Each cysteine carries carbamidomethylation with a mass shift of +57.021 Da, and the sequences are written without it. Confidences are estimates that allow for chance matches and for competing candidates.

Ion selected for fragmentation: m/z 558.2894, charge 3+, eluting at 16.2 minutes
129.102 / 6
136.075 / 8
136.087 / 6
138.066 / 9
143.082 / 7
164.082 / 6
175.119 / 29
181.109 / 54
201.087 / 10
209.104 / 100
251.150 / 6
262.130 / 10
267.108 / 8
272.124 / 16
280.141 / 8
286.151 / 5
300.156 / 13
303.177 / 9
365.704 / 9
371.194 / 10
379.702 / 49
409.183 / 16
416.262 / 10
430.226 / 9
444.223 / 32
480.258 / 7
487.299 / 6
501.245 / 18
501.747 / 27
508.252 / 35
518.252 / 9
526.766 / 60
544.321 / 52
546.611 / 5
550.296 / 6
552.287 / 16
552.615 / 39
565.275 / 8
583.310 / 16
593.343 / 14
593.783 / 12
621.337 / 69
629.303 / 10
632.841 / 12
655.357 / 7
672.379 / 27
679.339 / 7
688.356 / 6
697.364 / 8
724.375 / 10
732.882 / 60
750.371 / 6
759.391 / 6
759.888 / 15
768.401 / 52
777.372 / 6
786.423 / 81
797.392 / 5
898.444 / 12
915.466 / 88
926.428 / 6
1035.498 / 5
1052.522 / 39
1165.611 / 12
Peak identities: y1+ +R = 175.119, y2+ +Q = 303.177, y3+ +L = 416.262, y4+ +A = 487.299, y5+ +G = 544.321, y6+ +Q = 672.379, y7+ +N = 786.423, y8+ +E = 915.466, y9+ +H = 1052.522, y9++ = 526.766, y10+ +L = 1165.611, y10++ = 583.310, y11++ +V = 632.841, y12++ +E = 697.364, y13++ +A = 732.882, y14++ +A = 768.401, b2+ +HA = 209.104, b3+ +A = 280.141, b4+ +E = 409.183, b5+ +V = 508.252, b6+ +L = 621.337, b7++ +H = 379.702, b8++ +E = 444.223, b9++ +N = 501.245, b10++ +Q = 565.275, b11++ +G = 593.783, b12++ +A = 629.303, y2-NH3+ = 286.151, y6-NH3+ = 655.357, y8-NH3+ = 898.444, y9-NH3+ = 1035.498, y9-NH3++ = 518.252, y12-H2O++ = 688.356, y13-NH3++ = 724.375, y14-H2O++ = 759.391, y14-NH3++ = 759.888, b3-H2O+ = 262.130, a2+ = 181.109, a5+ = 480.258, a6+ = 593.343, prec-H2O+++ = 552.287, prec-NH3+++ = 552.615, internal AA = 143.082, internal AE = 201.087, internal LH = 251.150, internal HE = 267.108, internal AAE = 272.124, internal AEV = 300.156, internal AAEV = 371.194
Best match: HAAEVLHENQGALQR
ID confidence: 0.99
Competing matches: none
PTMs: none; Chemical formula: C70H113N25O23; Calculated mass: 1671.8441 Da; Error: +1.3 ppm; Share of listed intensity explained: 91%; Bonds covered: 14 of 14; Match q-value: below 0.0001; Protein: 3-deoxy-D-manno-octulosonic acid transferase (GPY51_15950, A0A6L9JQG0); Neutral mass: 1671.846 Da; Order not fixed by the main ion series: none

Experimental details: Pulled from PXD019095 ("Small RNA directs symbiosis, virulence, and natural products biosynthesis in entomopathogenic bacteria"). Taxon: Photorhabdus laumondii. The digestion used trypsin. The instrument used was Q Exactive.